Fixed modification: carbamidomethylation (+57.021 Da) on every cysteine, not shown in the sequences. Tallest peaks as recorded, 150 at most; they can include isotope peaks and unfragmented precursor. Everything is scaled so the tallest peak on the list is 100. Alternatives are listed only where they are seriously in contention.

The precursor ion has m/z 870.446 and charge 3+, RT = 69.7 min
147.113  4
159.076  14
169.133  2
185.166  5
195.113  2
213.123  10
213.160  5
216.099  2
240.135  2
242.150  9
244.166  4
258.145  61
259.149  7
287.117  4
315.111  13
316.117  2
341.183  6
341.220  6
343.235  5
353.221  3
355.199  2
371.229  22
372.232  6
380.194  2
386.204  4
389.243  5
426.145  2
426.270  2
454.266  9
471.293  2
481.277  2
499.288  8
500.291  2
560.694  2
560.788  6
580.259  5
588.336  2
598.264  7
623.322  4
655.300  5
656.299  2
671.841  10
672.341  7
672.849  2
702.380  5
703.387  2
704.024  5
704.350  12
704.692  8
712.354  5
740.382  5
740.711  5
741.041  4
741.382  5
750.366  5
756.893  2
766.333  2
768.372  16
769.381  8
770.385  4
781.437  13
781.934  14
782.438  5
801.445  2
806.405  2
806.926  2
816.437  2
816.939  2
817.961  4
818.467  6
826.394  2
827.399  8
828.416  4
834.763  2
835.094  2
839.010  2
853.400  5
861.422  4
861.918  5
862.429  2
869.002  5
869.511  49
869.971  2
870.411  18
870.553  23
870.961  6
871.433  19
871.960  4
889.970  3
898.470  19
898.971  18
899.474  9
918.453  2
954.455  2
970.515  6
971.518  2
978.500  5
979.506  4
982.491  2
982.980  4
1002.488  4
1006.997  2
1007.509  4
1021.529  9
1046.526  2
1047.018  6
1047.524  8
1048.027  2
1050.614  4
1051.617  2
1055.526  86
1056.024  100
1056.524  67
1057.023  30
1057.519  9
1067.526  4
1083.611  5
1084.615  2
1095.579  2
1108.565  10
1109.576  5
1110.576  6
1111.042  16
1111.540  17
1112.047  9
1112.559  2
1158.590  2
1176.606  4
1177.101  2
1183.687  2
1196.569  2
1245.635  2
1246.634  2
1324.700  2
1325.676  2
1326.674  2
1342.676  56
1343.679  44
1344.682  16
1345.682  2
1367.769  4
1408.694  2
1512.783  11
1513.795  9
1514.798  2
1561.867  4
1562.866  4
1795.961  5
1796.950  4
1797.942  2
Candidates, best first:
- SAVLQPGCPSVGIPHSGYVNAQLEK isolated at M+1	0.90
PTMs: only the fixed ones
Formula: C114H182N32O36S
Matched intensity: 64%
Bonds covered: 17 of 24
Protein's organism: Homo sapiens
Neutral mass: 2608.316 Da (M+1 peak)
Annotated peaks: 147.113 y1 | 159.076 b2 | 185.166 internal VL-CO | 213.160 internal VL | 240.135 b3-H2O | 242.150 internal LQ | 258.145 b3 | 259.149 b3 M+1 | 315.111 internal PGC | 316.117 internal PGC M+1 | 341.183 internal PSVG | 341.220 internal VLQ | 343.235 a4 | 353.221 b4-H2O | 371.229 b4 | 372.232 b4 M+1 | 389.243 y3 | 454.266 internal PSVGI | 471.293 a5 | 481.277 b5-H2O | 499.288 b5 | 500.291 b5 M+1 | 588.336 y5 | 598.264 internal PGCPSV | 623.322 y11^2 | 671.841 y12^2 | 672.341 y12^2 M+1 | 672.849 y12^2 M+2 | 702.380 y6 | 703.387 y6 M+1 | 756.893 y14^2 | 801.445 y7 | 898.470 y17^2 | 898.971 y17^2 M+1 | 899.474 y17^2 M+2 | 1002.488 b20-NH3^2 | 1006.997 y19^2 | 1021.529 y9 | 1046.526 b21^2 | 1047.018 y20-NH3^2 | 1047.524 y20-NH3^2 M+1 | 1048.027 y20-NH3^2 M+2 | 1055.526 y20^2 | 1056.024 y20^2 M+1 | 1056.524 y20^2 M+2 | 1057.023 y20^2 M+3 | 1108.565 y10 | 1109.576 y10 M+1 | 1110.576 y10 M+2 | 1111.042 y21-NH3^2 | 1111.540 y21-NH3^2 M+1 | 1112.047 y21-NH3^2 M+2 | 1158.590 b23-NH3^2 | 1245.635 y11 | 1246.634 y11 M+1 | 1342.676 y12 | 1343.679 y12 M+1 | 1344.682 y12 M+2 | 1345.682 y12 M+3 | 1512.783 y14 | 1513.795 y14 M+1 | 1514.798 y14 M+2

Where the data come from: Sample: Homo sapiens. Recorded for this sample: strain: NB4; material: cells; medium: RPMI-1640; method: label-free nanoLC-MS/MS, Q Exactive, Top10 HCD. Digestion: trypsin. Fragmentation used: HCD.